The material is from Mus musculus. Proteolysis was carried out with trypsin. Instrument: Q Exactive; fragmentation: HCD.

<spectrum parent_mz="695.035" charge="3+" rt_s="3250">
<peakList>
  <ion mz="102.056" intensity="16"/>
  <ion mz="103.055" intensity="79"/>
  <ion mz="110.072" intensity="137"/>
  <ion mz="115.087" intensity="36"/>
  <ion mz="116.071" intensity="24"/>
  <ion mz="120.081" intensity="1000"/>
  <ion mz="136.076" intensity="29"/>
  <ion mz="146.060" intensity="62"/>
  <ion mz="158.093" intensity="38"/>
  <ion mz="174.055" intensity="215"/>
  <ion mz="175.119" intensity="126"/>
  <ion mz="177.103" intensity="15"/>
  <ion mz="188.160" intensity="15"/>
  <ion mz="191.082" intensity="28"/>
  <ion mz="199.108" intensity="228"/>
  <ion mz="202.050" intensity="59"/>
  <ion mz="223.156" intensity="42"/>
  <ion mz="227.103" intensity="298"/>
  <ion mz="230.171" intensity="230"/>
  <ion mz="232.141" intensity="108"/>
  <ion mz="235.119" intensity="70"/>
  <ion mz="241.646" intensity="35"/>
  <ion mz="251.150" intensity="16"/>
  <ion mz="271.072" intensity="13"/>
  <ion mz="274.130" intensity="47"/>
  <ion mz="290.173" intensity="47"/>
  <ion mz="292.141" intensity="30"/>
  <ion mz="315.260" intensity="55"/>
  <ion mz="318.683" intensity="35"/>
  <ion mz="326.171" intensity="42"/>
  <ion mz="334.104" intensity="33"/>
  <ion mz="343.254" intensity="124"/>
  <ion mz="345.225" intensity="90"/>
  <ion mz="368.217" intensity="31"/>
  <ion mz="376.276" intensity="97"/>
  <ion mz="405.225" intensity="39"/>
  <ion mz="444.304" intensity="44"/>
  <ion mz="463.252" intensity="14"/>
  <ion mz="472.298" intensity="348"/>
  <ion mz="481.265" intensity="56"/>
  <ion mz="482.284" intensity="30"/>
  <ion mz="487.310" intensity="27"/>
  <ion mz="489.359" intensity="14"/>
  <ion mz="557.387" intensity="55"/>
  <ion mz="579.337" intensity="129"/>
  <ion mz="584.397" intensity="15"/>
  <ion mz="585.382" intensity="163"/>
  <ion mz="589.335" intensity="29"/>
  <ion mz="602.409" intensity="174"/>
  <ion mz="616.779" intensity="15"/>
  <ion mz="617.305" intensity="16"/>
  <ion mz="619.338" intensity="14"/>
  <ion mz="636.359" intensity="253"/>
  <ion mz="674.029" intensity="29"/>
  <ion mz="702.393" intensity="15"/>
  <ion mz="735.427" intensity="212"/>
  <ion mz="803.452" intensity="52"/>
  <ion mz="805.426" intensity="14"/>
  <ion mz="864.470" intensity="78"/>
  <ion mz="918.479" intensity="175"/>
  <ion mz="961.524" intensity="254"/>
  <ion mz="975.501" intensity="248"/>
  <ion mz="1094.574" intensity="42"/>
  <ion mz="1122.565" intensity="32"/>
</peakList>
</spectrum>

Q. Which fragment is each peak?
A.
y1	175.12
y2	232.14
y3	345.23
y4	482.28
y4++	241.65
y5	579.34
y5++	290.17
y6	636.36
y6++	318.68
y7	735.43
y7++	368.22
y8	864.47
y9	961.52
y9++	481.27
b1	343.25
b2	472.30
b3	585.38
b4	803.45
b5	918.48
b6	975.50
b7	1122.57
y1-NH3	158.09
y6-NH3	619.34
a1	315.26
a2	444.30
a3	557.39
a7	1094.57
internal PE-CO	199.11
internal HI-CO	223.16
internal PE	227.10
internal PH	235.12
internal HI	251.15
internal GPH	292.14
internal PEV	326.17
internal W[+31.9898]D	334.10
internal GPHI	405.23
internal PEVGPH	617.31
imm(E)	102.06
imm(H)	110.07
imm(F)	120.08
cleaved tag	230.17

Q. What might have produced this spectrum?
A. [+229.1629]-LEIW[+31.9898]DGFPEVGPHIGR 0.90

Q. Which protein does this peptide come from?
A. Neuropilin-1 (Nrp1, P97333), residues 211 to 226.